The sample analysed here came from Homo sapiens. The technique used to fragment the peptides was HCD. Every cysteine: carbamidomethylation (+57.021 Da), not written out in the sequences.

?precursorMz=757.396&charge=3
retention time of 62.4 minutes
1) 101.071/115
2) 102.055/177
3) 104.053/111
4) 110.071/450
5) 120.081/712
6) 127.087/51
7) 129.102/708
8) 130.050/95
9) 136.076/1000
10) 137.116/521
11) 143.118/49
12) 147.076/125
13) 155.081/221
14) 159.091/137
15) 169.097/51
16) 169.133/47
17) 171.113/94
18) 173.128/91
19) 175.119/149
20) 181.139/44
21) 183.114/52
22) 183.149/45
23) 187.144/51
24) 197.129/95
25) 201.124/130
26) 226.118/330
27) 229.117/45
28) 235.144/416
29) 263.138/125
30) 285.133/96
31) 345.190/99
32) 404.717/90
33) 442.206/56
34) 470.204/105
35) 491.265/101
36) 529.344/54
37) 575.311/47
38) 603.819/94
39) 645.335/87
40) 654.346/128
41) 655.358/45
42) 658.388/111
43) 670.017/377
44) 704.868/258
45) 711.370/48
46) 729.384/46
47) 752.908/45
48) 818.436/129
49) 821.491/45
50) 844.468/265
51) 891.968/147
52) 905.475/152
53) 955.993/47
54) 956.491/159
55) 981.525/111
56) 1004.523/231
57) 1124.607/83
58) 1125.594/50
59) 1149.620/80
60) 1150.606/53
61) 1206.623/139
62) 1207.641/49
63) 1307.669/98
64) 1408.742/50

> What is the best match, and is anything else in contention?
#1 VYPGAFNLTTGPAHWELLQR, probability 99%

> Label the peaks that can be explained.
immonium Q at 101.071, immonium E at 102.055, immonium H at 110.071, immonium F at 120.081, int PG-CO at 127.087, immonium Y at 136.076, int PG at 155.081, immonium W at 159.091, int PA at 169.097, y1 at 175.119, int PGA at 226.118, a2 at 235.144, b2 at 263.138, y7^2 at 491.265, y4 at 529.344, y9^2 at 575.311, y10^2 at 603.819, y11-H2O^2 at 645.335, y11^2 at 654.346, y5 at 658.388, y18^3 at 670.017, y12^2 at 704.868, y13-NH3^2 at 752.908, y14^2 at 818.436, y6 at 844.468, y15^2 at 891.968, y17^2 at 955.993, y7 at 981.525, y18^2 at 1004.523, y9 at 1149.620, y10 at 1206.623, y11 at 1307.669, y12 at 1408.742